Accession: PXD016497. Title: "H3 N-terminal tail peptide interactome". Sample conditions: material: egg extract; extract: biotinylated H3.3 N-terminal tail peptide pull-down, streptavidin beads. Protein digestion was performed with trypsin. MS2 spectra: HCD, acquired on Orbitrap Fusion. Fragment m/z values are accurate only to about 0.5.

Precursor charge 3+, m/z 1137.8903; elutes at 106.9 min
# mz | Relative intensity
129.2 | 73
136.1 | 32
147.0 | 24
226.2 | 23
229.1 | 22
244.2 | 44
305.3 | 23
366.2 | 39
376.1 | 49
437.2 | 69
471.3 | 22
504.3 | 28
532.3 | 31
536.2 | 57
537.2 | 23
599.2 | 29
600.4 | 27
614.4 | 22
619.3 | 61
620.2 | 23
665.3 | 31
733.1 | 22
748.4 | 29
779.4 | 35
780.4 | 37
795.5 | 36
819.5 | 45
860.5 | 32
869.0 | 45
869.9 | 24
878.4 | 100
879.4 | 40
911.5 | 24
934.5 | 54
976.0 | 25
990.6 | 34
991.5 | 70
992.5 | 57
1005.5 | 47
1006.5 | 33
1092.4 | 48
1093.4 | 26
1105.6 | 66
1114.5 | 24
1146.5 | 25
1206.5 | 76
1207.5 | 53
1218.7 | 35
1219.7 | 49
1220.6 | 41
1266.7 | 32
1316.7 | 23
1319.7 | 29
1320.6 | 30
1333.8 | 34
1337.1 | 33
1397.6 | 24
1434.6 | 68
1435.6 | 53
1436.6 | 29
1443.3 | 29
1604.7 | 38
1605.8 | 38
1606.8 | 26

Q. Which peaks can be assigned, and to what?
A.
mz,ion
878.4,b_8
1206.5,y_13
129.2,y_1-H2O
991.5,b_9
437.2,b_4
1434.6,y_15
1105.6,b_10
619.3,y_7
536.2,b_5
934.5,y_10
1435.6,y_15 isotope
1207.5,y_13 isotope
376.1,y_4
1092.4,y_12
1005.5,y_11
869.0,b_15^2+
819.5,y_9
879.4,b_8 isotope
366.2,b_3
1605.8,y_17 isotope
1604.7,y_17
795.5,b_14^2+
779.4,b_7
1218.7,b_11
1333.8,b_12
1006.5,y_11 isotope
532.3,y_6
665.3,b_6
1320.6,y_14 isotope
1319.7,y_14
748.4,y_8
1093.4,y_12 isotope
976.0,y_20^2+
1397.6,b_26^2+
147.0,y_1
1316.7,b_12-NH3
537.2,b_5 isotope
620.2,y_7 isotope
305.3,y_3

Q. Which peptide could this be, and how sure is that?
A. (ac)-SHVAVENVLNLDQQFAGLDLNSADAESGVAGTK (prob. 98%)

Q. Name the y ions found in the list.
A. y1, y3, y4, y6, y7, y8, y9, y10, y11, y12, y13, y14, y15, y17 and y20.

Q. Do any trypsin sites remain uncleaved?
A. There are none.